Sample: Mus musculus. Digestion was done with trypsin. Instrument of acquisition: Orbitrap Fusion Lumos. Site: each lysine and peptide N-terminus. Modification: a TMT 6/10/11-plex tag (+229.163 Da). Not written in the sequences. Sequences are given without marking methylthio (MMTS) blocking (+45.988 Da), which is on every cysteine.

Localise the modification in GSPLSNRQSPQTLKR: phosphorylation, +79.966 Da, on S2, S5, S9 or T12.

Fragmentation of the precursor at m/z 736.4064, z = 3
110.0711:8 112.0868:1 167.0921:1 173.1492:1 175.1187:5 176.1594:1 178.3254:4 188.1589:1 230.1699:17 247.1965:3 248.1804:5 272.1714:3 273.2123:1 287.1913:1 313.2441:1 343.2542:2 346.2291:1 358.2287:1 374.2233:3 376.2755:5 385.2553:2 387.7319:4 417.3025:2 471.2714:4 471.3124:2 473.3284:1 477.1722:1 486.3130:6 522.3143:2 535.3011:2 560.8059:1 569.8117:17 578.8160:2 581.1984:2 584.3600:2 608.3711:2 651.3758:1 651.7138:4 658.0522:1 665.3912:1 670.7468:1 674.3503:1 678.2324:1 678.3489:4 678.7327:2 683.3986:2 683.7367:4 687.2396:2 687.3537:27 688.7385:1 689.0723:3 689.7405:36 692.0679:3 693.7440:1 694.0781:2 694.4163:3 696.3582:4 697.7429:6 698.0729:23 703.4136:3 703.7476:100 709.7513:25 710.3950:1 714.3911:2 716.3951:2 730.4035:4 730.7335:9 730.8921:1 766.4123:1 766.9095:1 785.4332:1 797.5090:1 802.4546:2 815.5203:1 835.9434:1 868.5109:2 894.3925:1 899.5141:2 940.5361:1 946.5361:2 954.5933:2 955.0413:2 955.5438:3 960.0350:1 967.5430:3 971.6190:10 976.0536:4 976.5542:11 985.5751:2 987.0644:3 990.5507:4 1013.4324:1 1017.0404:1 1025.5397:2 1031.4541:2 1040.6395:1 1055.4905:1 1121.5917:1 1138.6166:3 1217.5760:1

Modification site S9, peptide GSPLSNRQS(ph)PQTLKR. Looking at y6++ at 486.3130 and y6 at 971.6190, the match is with S9, not with T12. Ion evidence (b8++ at 535.3011 and b6 at 785.4332) fits S9, not S5. The site that agrees with b2 at 374.2233, b3 at 471.2714 and b8++ at 535.3011 is S9 and not S2.

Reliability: 95%
Interpreted peaks: {"703.7476": "parent-H3PO4+++", "569.8117": "y7++", "230.1699": "cleaved tag", "971.6190": "y6", "730.7335": "parent-NH3+++", "486.3130": "y6++", "175.1187": "y1", "730.4035": "parent-H2O+++", "471.2714": "b3", "374.2233": "b2", "1138.6166": "y7", "868.5109": "y13-H3PO4++", "535.3011": "b8++", "584.3600": "b4", "954.5933": "y6-NH3", "287.1913": "b1", "1017.0404": "b14++", "1040.6395": "y7-H3PO4", "1121.5917": "y7-NH3", "785.4332": "b6", "346.2291": "a2", "112.0868": "immonium R-NH3", "560.8059": "y7-H2O++", "797.5090": "int. PQTLK"}